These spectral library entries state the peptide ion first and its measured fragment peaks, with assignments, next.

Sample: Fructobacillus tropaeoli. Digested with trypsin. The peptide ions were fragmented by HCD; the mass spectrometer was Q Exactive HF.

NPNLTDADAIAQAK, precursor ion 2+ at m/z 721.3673
57.856 8
59.706 9
70.066 85 Imm-P
71.678 7
72.081 32
74.061 13 Imm-T
84.045 13 Imm-Q-NH3
84.081 18 Imm-K-NH3
86.097 63 Imm-L/I
87.056 15 a1
101.071 16 Imm-Q
129.102 30 y1-H2O
136.075 18
138.055 20
147.113 28 y1
157.447 8
158.635 8
169.133 11
184.107 16 a2
195.076 16 b2-NH3
197.129 13
200.103 10 internal AQ
200.139 25 y2-H2O
212.103 100 b2
218.150 20 y2
276.164 12
292.093 26
303.736 51
309.121 41 b3-NH3
326.145 17 b3
329.182 14 y3-NH3
417.245 52 y4
422.200 13 b4-NH3
439.158 9
439.227 12 b4
530.326 11 y5
601.361 20 y6
713.347 19
716.391 12 y7
1143.476 10
1201.951 10
Confidence in the match: 99%